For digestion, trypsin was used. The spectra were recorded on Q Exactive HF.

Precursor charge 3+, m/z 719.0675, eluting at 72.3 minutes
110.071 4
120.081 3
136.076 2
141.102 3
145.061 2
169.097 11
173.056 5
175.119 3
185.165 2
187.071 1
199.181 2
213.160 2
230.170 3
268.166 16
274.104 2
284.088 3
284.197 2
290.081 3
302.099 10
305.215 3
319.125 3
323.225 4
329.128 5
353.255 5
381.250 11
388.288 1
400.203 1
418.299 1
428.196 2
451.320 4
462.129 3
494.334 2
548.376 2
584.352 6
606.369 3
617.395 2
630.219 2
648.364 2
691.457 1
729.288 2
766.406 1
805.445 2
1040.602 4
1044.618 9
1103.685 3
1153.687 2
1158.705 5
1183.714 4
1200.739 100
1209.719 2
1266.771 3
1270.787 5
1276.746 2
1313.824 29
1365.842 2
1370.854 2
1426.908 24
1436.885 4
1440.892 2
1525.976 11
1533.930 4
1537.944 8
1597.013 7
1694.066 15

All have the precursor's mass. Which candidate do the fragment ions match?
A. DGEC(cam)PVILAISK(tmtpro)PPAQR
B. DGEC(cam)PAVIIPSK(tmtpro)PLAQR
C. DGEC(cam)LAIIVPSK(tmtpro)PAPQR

Answer: B (DGEC(cam)PAVIIPSK(tmtpro)PLAQR). b and y ions matched in the spectrum: 7 for A, 14 for B and 5 for C.

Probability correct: 99%
Marked peaks: int(PA-CO) = 141.102; a2+ = 145.061; int(PA) = 169.097; b2+ = 173.056; y1+ = 175.119; int(VI-CO) = 185.165; int(GE) = 187.071; int(VI) = 213.160; int(PAV) = 268.166; a3+ = 274.104; b3-H2O+ = 284.088; int(AVI) = 284.197; int(EC(cam)) = 290.081; b3+ = 302.099; tag ion = 305.215; int(C(cam)PA) = 329.128; int(PAVI) = 381.250; int(C(cam)PAV) = 428.196; b4+ = 462.129; int(PAVII) = 494.334; y5+ = 584.352; int(PSK(tmtpro)) = 617.395; b6+ = 630.219; b7+ = 729.288; y7+ = 1103.685; y8-NH3+ = 1183.714; y8+ = 1200.739; y9+ = 1313.824; y10+ = 1426.908; y11+ = 1525.976; y12+ = 1597.013; y13+ = 1694.066